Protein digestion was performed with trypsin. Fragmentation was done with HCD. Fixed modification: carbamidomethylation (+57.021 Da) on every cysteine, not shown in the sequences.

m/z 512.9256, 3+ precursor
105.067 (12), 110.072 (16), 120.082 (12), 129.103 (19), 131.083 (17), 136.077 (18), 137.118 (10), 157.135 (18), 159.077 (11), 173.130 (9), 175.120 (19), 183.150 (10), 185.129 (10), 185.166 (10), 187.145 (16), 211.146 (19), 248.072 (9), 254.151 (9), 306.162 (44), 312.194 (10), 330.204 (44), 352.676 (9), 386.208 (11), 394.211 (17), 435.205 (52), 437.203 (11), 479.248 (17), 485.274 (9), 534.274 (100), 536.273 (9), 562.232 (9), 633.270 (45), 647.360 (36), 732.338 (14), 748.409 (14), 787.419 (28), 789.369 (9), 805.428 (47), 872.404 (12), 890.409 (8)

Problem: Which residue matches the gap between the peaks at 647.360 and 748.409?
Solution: The match is threonine (T): gap 101.049, residue mass 101.048.

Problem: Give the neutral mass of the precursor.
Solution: In daltons, 1535.755, from (m/z − 1.00728) × 3.

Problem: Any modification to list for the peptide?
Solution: No, none to report.

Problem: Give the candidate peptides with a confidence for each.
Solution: SCKDAAVGTLVEMR 0.99

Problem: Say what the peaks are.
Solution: y1 = 175.120 | y2 = 306.162 | y3 = 435.205 | y4 = 534.274 | y5 = 647.360 | y6 = 748.409 | y7 = 805.428 | b2 = 248.072 | b5 = 562.232 | b6 = 633.270 | b7 = 732.338 | b9 = 890.409 | y7-H2O = 787.419 | y7-H2O++ = 394.211 | b9-H2O = 872.404 | int GT-CO = 131.083 | int GT = 159.077 | int KDAA = 386.208

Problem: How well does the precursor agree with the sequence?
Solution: Calculation gives m/z 512.9218, hence an error of +7.4 ppm.